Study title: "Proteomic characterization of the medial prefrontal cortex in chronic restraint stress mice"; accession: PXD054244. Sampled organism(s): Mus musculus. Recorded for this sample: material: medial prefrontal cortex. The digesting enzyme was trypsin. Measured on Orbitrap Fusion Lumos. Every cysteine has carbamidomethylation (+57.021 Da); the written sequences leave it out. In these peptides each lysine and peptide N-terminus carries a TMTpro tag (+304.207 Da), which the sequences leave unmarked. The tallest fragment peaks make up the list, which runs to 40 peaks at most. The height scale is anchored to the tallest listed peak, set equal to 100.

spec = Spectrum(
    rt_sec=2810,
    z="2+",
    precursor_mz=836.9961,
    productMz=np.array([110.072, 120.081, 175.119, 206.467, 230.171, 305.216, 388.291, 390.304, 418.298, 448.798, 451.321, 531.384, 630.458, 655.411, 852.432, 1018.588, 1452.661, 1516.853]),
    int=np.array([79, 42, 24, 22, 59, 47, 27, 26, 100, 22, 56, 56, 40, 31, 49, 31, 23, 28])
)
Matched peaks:
- y1, 451.321
- y3, 655.411
- b1, 418.298
- b2, 531.384
- b3, 630.458
- b7, 1018.588
- a1, 390.304
- imm(F), 120.081
- cleaved tag, 305.216
Sequence: LLVSADDFGK
Probability correct: 0.98
Chemical formula: C64[13C]14H127N13[15N]4O22 | Precursor error: +5.0 ppm | Bonds covered: 5 of 9 | Source protein: Echinoderm microtubule-associated protein-like 2 (Eml2, Q7TNG5) | Residues: 587-596 | Protein's organism: Mus musculus | Measured neutral mass: 1671.978 Da | Residues the ladder does not order: S4-D7, F8-G9